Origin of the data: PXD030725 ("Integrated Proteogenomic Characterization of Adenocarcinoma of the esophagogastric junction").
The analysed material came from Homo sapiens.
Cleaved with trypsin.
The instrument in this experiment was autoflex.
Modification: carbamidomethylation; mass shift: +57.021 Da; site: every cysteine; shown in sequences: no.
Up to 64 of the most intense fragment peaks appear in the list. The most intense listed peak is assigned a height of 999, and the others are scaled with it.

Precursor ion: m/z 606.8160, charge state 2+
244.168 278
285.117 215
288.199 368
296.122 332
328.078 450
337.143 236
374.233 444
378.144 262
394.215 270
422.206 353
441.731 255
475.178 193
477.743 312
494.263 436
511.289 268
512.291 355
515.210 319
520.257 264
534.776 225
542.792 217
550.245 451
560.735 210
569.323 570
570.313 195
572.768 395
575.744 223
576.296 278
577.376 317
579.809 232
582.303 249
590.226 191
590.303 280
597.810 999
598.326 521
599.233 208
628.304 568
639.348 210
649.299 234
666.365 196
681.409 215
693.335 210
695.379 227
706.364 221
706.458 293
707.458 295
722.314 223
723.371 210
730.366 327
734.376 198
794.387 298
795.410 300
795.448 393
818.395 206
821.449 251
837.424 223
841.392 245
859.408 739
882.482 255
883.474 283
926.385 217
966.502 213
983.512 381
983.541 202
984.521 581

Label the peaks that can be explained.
{"374.233": "y3 +LNK", "511.289": "y4 +H", "681.409": "y6 +LG", "795.448": "y7 +N", "882.482": "y8 +S", "983.541": "y9 +T", "542.792": "y10(2+) +T", "494.263": "y4-NH3", "966.502": "y9-NH3", "515.210": "b5-NH3", "628.304": "b6-NH3", "597.810": "parent-H2O(2+)"}

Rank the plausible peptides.
QTTSNLGHLNK, probability 0.99

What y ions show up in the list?
y3, y4, y6, y7, y8, y9 and y10.

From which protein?
26S proteasome non-ATPase regulatory subunit 14 (PSMD14, O00487), residues 176 to 186.